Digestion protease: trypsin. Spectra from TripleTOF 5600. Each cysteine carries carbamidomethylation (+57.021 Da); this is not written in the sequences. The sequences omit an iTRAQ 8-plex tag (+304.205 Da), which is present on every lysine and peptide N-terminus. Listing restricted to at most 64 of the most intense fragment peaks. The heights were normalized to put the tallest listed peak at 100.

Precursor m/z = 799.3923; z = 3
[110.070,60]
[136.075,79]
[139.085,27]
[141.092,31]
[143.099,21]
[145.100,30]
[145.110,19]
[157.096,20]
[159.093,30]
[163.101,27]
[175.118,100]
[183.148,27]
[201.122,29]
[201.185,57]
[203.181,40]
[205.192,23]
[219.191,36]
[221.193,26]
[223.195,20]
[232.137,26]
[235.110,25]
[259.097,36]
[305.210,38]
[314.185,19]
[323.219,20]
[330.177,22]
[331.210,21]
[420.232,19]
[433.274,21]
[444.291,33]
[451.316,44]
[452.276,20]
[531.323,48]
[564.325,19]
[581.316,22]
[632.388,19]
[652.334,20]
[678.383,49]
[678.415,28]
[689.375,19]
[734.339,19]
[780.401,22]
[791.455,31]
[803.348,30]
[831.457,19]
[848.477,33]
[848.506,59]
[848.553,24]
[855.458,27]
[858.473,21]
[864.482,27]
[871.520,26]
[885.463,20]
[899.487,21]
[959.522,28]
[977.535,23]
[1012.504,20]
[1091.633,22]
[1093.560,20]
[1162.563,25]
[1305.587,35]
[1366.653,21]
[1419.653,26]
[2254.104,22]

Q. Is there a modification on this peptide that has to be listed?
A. No, none.

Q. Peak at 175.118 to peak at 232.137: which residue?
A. The difference is 57.019, which corresponds to glycine (G), residue mass 57.021.

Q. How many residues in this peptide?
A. 18 amino acid residues.

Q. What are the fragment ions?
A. [(136.075, "imm. Y"), (175.118, "y1"), (232.137, "y2"), (305.210, "intact tag"), (314.185, "y3-NH3"), (331.210, "y3"), (444.291, "y4"), (531.323, "y5"), (678.383, "y6"), (803.348, "b11^2+"), (831.457, "y8-NH3"), (848.506, "y8"), (899.487, "b5"), (959.522, "y9-H2O"), (977.535, "y9"), (1012.504, "b6-H2O"), (1305.587, "b8"), (1366.653, "y12"), (1419.653, "b9")]

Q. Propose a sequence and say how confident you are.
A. {"RYSSTMCDNEGLFSLVGR": "confident"}

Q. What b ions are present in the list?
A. b5, b8, b9 and b11.

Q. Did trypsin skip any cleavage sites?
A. 1 found, after R1.

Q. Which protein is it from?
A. Nicotinamide N-methyltransferase (NNMT, A0ABI7ZDY4), residues 240 to 257.

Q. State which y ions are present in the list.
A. y1, y2, y3, y4, y5, y6, y8, y9 and y12.